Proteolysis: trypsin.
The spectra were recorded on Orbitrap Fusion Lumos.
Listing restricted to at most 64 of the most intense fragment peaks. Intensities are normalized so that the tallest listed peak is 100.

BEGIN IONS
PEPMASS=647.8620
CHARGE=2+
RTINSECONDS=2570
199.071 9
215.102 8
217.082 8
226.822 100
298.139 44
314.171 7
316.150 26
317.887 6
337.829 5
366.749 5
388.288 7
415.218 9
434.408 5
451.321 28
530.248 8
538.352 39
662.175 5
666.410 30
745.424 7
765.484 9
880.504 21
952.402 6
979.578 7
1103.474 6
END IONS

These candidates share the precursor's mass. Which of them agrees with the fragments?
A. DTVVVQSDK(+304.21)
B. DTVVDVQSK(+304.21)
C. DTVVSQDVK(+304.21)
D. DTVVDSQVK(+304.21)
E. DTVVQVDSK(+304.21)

Choose B, DTVVDVQSK(+304.21). Matching b and y ions: 6 for A, 10 for B, 6 for C, 8 for D and 7 for E.

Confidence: 99%
Fragment ions: 298.139 b3-H2O; 538.352 y2; 666.410 y3; 451.321 y1; 316.150 b3; 880.504 y5; 765.484 y4; 415.218 b4; 199.071 b2-H2O; 530.248 b5; 217.082 b2; 215.102 int(VD); 979.578 y6; 314.171 int(VVD)